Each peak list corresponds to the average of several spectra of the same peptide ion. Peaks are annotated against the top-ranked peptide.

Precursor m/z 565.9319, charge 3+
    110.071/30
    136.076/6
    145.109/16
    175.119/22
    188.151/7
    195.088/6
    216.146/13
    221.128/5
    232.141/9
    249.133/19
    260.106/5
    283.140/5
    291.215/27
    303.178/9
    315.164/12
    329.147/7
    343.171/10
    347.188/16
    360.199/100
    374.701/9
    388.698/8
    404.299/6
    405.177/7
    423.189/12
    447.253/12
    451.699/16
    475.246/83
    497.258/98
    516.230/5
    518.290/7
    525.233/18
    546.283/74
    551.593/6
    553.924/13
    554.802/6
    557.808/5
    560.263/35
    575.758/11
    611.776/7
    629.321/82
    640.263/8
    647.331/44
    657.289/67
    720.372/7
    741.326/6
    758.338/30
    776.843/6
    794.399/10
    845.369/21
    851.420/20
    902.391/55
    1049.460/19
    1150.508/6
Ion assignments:
| m/z | ion |
|---|---|
| 175.119 | y1 +R |
| 232.141 | y2 +G |
| 303.178 | y3 +A |
| 360.199 | y4 +G |
| 497.258 | y5 +H |
| 249.133 | y5 2+ |
| 657.289 | y6 +C[+57.0215] |
| 329.147 | y6 2+ |
| 758.338 | y7 +T |
| 845.369 | y8 +S |
| 423.189 | y8 2+ |
| 902.391 | y9 +G |
| 451.699 | y9 2+ |
| 1049.460 | y10 +F |
| 525.233 | y10 2+ |
| 1150.508 | y11 +T |
| 575.758 | y11 2+ |
| 216.146 | b1 +[+144.1021]-A |
| 347.188 | b2 +M |
| 475.246 | b3 +Q |
| 546.283 | b4 +A |
| 647.331 | b5 +T |
| 794.399 | b6 +F |
| 851.420 | b7 +G |
| 343.171 | y4-NH3 |
| 640.263 | y6-NH3 |
| 516.230 | y10-H2O 2+ |
| 629.321 | b5-H2O |
| 188.151 | a1 |
| 447.253 | a3 |
| 518.290 | a4 |
| 195.088 | int. HG |
| 260.106 | int. MQ |
| 110.071 | imm(H) |
| 145.109 | intact tag |
ID: [+144.1021]-AMQATFGSTC[+57.0215]HGAGR [near certain, 99%]
Modified residues: an iTRAQ 4-plex tag on the N-terminus and carbamidomethylation on C10; Intensity explained: 85%; Backbone bonds with an ion: 14 of 14; Source protein: RNA-splicing ligase RtcB homolog (RTCB, Q8IIU6); Location: 419-433; Protein's organism: Plasmodium falciparum; Residues whose order the peaks leave open: none

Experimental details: Source organism: Plasmodium falciparum. Ions fragmented via HCD.